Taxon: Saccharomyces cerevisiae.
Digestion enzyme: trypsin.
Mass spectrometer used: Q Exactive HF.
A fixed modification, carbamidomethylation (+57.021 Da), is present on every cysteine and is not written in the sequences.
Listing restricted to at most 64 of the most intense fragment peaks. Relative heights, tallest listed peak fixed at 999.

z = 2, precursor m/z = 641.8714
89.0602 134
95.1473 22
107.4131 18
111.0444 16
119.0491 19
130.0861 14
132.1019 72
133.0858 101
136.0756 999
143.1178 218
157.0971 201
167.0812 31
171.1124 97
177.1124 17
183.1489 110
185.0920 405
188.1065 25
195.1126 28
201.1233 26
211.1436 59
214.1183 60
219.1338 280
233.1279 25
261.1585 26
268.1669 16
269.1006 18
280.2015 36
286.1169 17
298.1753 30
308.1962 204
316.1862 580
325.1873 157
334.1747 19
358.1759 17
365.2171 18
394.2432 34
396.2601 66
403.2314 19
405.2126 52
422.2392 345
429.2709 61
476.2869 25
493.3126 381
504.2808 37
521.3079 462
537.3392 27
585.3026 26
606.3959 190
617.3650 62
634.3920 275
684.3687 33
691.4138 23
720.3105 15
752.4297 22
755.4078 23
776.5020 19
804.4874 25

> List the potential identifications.
GIYPPINVLPSL (99%)

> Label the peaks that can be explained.
* 132.10 = y1
* 136.08 = immonium Y
* 143.12 = a2
* 171.11 = b2
* 201.12 = y2-H2O
* 219.13 = y2
* 298.18 = y3-H2O
* 308.20 = internal-PPI
* 316.19 = y3
* 325.19 = internal-PIN
* 334.17 = b3
* 358.18 = internal-YPP
* 422.24 = internal-PPIN
* 429.27 = y4
* 521.31 = internal-PPINV
* 537.34 = internal-PINVL
* 634.39 = internal-PPINVL
* 755.41 = b7

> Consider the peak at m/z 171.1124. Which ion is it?
m/z 171.1124 is labelled b2, which refers to the first 2 residues (GI), charge 1+.

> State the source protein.
V-type proton ATPase subunit B (VMA2, P16140), residues 368 to 379.